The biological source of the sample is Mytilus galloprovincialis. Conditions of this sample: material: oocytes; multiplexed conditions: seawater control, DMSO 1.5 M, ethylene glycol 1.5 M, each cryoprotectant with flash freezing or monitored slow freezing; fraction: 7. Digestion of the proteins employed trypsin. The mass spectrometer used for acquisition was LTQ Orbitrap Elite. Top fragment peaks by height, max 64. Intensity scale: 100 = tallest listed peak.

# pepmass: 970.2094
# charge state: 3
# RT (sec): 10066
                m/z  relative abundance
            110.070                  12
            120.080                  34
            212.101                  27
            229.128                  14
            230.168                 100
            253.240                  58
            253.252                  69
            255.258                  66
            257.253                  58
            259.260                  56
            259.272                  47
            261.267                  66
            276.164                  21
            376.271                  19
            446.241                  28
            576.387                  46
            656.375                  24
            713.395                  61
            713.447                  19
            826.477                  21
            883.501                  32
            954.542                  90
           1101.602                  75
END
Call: [+229.1629]-SEPLGLGAFIVPNQPIGFEHSLK[+229.1629]
Estimated probability: 0.90
Alternative assignments: none in contention
Mods: a TMT 6/10/11-plex tag on the N-terminus and a TMT 6/10/11-plex tag on K23
Elemental formula: C130[13C]8H216N30[15N]2O36
Cleavages seen: 10 of 22
Neutral mass: 2907.606 Da
Peak identities: tag ion at 230.17 | b8 at 954.54 | b9 at 1101.60 | b5 at 713.40 | y3 at 576.39 | immonium F at 120.08 | b7 at 883.50 | b2 at 446.24 | PN internal at 212.10 | b4 at 656.38 | b6 at 826.48 | y1 at 376.27 | y4 at 713.45 | immonium H at 110.07